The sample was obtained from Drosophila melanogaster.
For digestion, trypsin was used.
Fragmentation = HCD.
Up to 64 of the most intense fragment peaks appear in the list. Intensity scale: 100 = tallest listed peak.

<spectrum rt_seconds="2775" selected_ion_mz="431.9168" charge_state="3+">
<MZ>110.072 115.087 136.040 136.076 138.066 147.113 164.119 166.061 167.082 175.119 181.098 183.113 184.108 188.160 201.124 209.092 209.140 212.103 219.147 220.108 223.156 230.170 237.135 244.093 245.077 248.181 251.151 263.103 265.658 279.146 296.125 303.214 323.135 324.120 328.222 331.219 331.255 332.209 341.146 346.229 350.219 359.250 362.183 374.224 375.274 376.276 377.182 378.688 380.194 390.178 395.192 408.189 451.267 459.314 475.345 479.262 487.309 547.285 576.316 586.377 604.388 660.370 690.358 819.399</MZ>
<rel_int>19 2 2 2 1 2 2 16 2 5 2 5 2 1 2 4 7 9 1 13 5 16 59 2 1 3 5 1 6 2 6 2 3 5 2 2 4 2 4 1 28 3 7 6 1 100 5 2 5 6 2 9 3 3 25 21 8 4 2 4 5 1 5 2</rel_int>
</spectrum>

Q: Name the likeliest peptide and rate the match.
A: VHIEPNEVK(+229.16)
Conf.: firm, 99%

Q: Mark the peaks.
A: 110.072 is H immonium, 184.108 is internal-PN-CO, 209.140 is a(2), 212.103 is internal-PN, 223.156 is internal-HI-CO, 230.170 is tag ion, 237.135 is b(2), 244.093 is internal-NE, 251.151 is internal-HI, 323.135 is internal-EPN-H2O, 332.209 is b(3)-H2O, 341.146 is internal-EPN, 350.219 is b(3), 359.250 is y(1)-NH3, 362.183 is internal-HIE-H2O, 376.276 is y(1), 380.194 is internal-HIE, 451.267 is a(4), 475.345 is y(2), 479.262 is b(4), 576.316 is b(5), 586.377 is y(3)-H2O, 604.388 is y(3), 690.358 is b(6), 819.399 is b(7)

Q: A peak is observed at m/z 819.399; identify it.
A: The ion b(7) gives the peak at m/z 819.399; it corresponds to the first 7 residues (VHIEPNE), charge 1+.

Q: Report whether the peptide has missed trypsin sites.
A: Zero.

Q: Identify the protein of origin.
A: GH04973p (Dmel\CG10194, Q9VIV6), residues 206 to 214.